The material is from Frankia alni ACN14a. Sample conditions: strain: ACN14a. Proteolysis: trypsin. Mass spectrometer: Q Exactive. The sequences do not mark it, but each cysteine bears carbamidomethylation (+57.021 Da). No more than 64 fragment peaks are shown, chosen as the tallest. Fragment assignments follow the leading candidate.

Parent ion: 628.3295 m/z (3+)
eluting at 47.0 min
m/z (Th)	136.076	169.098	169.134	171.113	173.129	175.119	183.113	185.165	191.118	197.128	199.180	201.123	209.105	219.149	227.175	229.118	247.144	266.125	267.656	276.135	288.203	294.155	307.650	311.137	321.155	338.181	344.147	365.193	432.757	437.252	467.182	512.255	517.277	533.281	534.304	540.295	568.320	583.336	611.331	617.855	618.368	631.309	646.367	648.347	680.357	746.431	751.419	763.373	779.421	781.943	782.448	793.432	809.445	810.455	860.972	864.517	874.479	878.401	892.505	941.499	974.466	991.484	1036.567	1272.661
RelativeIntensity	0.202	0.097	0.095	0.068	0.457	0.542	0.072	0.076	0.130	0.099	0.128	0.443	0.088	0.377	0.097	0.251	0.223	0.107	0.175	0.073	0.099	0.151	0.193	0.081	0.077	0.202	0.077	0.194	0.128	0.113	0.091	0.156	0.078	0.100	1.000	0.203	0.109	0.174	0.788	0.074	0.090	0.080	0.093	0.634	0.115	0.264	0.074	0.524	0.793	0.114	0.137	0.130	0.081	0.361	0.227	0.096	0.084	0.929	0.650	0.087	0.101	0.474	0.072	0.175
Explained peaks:
| m/z | ion |
|---|---|
| 175.119 | y1 |
| 338.181 | y2 |
| 437.252 | y3 |
| 534.304 | y4 |
| 267.656 | y4^2 |
| 648.347 | y5 |
| 763.373 | y6 |
| 878.401 | y7 |
| 991.484 | y8 |
| 1272.661 | y11 |
| 247.144 | b2 |
| 540.295 | b5 |
| 611.331 | b6 |
| 779.421 | b8 |
| 892.505 | b9 |
| 321.155 | y2-NH3 |
| 517.277 | y4-NH3 |
| 974.466 | y8-NH3 |
| 219.149 | a2 |
| 583.336 | a6 |
| 169.098 | AP internal |
| 169.134 | PV-CO internal |
| 197.128 | PV internal |
| 199.180 | IL-CO internal |
| 201.123 | LD-CO internal |
| 209.105 | HA internal |
| 227.175 | IL internal |
| 229.118 | LD internal |
| 266.125 | GHA internal |
| 294.155 | VGH internal |
| 344.147 | LDD internal |
| 365.193 | VGHA internal |
| 136.076 | immonium Y |
Candidates, best first:
1. VFVGHAPAILDDNPVYR (99%)
Mods: none
Chemical formula: C87H131N23O24
Intensity explained: 72%
Backbone bonds with an ion: 12 of 16
Neutral mass: 1881.967 Da
Stretches of unproven order: V1-F2, V3-H5, P7-A8